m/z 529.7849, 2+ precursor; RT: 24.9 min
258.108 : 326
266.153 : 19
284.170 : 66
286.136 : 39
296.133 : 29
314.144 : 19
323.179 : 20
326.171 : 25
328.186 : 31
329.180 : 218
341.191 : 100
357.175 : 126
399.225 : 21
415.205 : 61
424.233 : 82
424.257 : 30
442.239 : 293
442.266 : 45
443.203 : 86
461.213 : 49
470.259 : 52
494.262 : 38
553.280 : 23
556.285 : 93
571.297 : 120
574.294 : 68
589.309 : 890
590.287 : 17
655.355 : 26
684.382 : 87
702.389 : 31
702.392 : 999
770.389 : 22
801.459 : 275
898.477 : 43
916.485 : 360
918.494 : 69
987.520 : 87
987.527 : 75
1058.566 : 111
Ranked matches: {"AADVLFTGHK": "very high, 99%"}
Chemical formula: C48H75N13O14
Explained intensity: 88%
Bond coverage: 8 of 9
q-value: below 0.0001
Protein: DUF4112 domain-containing protein (CCNA_02461, A0A0H3CAQ1)
Residues: 96-105
Taxon: Caulobacter vibrioides
Order taken from the database: H9-K10
Fragment assignments:
  258.108 b3
  284.170 y2
  286.136 int. ADV
  296.133 int. TGH
  323.179 y3-18
  328.186 int. DVL
  329.180 a4
  341.191 y3
  357.175 b4
  399.225 int. ADVL
  424.233 y4-18
  442.239 y4
  442.266 a5
  443.203 int. FTGH
  470.259 b5
  494.262 y9^2
  571.297 y5-18
  589.309 y5
  684.382 y6-18
  702.392 y6
  801.459 y7
  898.477 y8-18
  916.485 y8
  987.527 y9
  1058.566 precursor

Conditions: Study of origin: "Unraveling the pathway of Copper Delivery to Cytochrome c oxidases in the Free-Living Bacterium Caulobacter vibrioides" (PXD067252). Sample: Caulobacter vibrioides NA1000. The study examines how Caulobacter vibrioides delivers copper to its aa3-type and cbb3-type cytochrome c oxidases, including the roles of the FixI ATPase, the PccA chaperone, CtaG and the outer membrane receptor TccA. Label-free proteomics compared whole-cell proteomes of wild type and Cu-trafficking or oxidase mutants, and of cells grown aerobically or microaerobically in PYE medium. Conditions of this sample: strain: NA1000; material: whole cells. Protease: trypsin. Which instrument? timsTOF Pro.